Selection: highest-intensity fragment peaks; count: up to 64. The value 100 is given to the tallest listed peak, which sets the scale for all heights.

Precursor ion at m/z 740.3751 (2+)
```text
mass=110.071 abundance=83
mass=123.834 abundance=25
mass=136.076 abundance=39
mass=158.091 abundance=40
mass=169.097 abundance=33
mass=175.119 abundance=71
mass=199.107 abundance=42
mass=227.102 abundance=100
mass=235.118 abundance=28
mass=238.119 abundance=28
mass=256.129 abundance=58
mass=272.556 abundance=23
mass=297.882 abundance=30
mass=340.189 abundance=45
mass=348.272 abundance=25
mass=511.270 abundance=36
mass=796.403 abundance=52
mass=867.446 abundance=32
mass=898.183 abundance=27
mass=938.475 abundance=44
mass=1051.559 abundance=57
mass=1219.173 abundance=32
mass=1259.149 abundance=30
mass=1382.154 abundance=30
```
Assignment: MAPELAAGVEAHQR (90%)
Modified residues: none
Elemental formula: C62H102N20O20S
Calculated mass: 1478.7300 Da
Precursor error: +3.8 ppm
Bond coverage: 6 of 13
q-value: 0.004
From protein: PF6 protein (CHLRE_10g434400v5, Q9ATK5)
Position in protein: 856-869
Neutral mass: 1478.736 Da
Order not fixed by the main ion series: M1-E4, G8-E10, A11-Q13
Explained peaks: 110.07 -> immonium H, 158.09 -> y1-NH3, 169.10 -> internal AP, 175.12 -> y1, 199.11 -> internal PE-CO, 227.10 -> internal PE, 511.27 -> y4, 796.40 -> y7, 867.45 -> y8, 938.48 -> y9, 1051.56 -> y10

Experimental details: The sample comes from Chlamydomonas reinhardtii. Conditions of this sample: strain: M32; genotype: wild type; material: isolated cilia. Peptides were generated by digestion with trypsin. Spectra from Q Exactive HF, fragmentation method HCD.